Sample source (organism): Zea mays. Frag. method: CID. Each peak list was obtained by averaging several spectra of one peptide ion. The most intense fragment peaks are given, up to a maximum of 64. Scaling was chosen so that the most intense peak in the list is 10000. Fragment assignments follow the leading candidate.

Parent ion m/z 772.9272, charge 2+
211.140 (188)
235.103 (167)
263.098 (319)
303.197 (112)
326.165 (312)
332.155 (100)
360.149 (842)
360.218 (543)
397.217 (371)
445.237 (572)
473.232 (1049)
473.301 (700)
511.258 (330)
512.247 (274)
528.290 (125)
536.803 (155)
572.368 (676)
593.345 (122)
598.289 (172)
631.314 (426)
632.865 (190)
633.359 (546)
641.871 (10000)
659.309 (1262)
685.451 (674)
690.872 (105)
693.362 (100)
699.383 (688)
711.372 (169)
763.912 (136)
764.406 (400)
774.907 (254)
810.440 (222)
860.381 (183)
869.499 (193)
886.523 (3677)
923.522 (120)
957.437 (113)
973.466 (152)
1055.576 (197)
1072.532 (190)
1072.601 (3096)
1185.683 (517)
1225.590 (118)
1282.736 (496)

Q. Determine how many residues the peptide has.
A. The peptide has 14 residues.

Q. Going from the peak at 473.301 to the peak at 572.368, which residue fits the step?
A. That is a gap of 99.067, so it matches valine (V) (residue mass 99.068).

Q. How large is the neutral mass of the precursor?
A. 1543.840 Da, found by subtracting 1.00728 from the m/z and multiplying the difference by 2.

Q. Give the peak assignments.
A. {"PL internal": 211.140, "a2": 235.103, "b2": 263.098, "y3": 303.197, "DPL internal": 326.165, "a3": 332.155, "b3": 360.149, "y4": 360.218, "PLW internal": 397.217, "a4": 445.237, "b4": 473.232, "y5": 473.301, "PLWN internal": 511.258, "DPLW internal": 512.247, "y10-NH3++": 528.290, "y10++": 536.803, "y6": 572.368, "y11++": 593.345, "PLWNS internal": 598.289, "a5": 631.314, "y12-H2O++": 632.865, "y12-NH3++": 633.359, "y12++": 641.871, "b5": 659.309, "y7": 685.451, "y13-NH3++": 690.872, "y13++": 699.383, "PLWNSL internal": 711.372, "prec-H2O++": 763.912, "prec-NH3++": 764.406, "b7": 860.381, "y9-NH3": 869.499, "y9": 886.523, "b8": 973.466, "y10-NH3": 1055.576, "b9": 1072.532, "y10": 1072.601, "y11": 1185.683, "y12": 1282.736}

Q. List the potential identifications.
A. FDPLWNSLVLGGVK (very high, 99%)